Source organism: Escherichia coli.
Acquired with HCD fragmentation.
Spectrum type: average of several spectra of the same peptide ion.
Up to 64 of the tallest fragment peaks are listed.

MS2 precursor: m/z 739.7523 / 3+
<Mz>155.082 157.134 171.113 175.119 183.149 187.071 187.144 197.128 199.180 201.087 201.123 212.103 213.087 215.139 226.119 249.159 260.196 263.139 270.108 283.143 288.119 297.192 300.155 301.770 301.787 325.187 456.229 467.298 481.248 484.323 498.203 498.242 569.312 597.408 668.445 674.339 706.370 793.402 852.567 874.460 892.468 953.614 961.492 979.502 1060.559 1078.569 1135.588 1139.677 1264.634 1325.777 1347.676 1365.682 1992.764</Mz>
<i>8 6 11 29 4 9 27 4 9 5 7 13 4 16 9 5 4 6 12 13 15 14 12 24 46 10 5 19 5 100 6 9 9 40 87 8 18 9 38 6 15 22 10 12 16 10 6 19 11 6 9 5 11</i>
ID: PGGIMLHSVSVGETLAAIPLVR (0.99)
Mods: none | Calculated mass: 2216.2351 Da | Matched intensity: 77% | Residues whose order the peaks leave open: P1-G2, L15-A16, P19-V21
Peak annotations: 175.119 = y1 | 484.323 = y4 | 597.408 = y5 | 668.445 = y6 | 852.567 = y8 | 953.614 = y9 | 1139.677 = y11 | 1325.777 = y13 | 155.082 = b2 | 212.103 = b3 | 325.187 = b4 | 456.229 = b5 | 569.312 = b6 | 706.370 = b7 | 793.402 = b8 | 892.468 = b9 | 979.502 = b10 | 1078.569 = b11 | 1135.588 = b12 | 1264.634 = b13 | 1365.682 = b14 | 467.298 = y4-NH3 | 874.460 = b9-H2O | 961.492 = b10-H2O | 481.248 = b10-H2O(2+) | 1347.676 = b14-H2O | 674.339 = b14-H2O(2+) | 297.192 = a4 | 171.113 = internal-GI | 187.071 = internal-GE | 187.144 = internal-TL-CO | 197.128 = internal-TL-H2O | 215.139 = internal-TL | 270.108 = internal-GET-H2O | 288.119 = internal-GET